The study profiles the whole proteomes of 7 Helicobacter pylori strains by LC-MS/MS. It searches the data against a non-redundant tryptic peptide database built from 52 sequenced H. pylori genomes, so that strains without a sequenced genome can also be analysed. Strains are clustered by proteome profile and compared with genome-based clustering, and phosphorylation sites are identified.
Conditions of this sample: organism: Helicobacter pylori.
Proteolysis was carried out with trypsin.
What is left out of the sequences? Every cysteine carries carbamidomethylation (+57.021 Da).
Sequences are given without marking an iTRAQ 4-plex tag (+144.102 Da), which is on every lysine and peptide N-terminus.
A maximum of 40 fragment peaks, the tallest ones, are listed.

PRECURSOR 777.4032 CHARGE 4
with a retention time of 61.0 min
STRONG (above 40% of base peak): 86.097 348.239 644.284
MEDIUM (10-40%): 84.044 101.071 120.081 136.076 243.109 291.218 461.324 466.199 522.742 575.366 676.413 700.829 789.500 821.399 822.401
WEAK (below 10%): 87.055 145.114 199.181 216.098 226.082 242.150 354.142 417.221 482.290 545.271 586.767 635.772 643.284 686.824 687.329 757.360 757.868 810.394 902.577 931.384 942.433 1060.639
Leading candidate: TVHCCELQDILQNQYSALITNIGK [99%]
Elemental formula: C128[13C]6H220N36[15N]2O42S2 | Monoisotopic mass: 3105.5831 Da | Observed mass: 3105.584 Da | Order not fixed by the main ion series: T1-H3, C4-E6, N13-Q14, S16-A17
Annotation: 291.218: y(1) +K; 348.239: y(2) +G; 461.324: y(3) +I; 575.366: y(4) +N; 676.413: y(5) +T; 789.500: y(6) +I; 902.577: y(7) +L; 1060.639: y(9) +SA; 482.290: b(3) +TVH; 931.384: b(6) +CCE; 466.199: b(6)(2+); 522.742: b(7)(2+) +L; 586.767: b(8)(2+) +Q; 644.284: b(9)(2+) +D; 700.829: b(10)(2+) +I; 757.360: b(11)(2+) +L; 821.399: b(12)(2+) +Q; 942.433: b(14)(2+) +NQ; 635.772: b(9)-NH3(2+); 216.098: internal TN; 242.150: internal LQ; 243.109: internal QN; 84.044: imm E-H2O; 86.097: imm L/I; 87.055: imm N; 101.071: imm Q; 136.076: imm Y; 757.868: b(11)(2+) 13C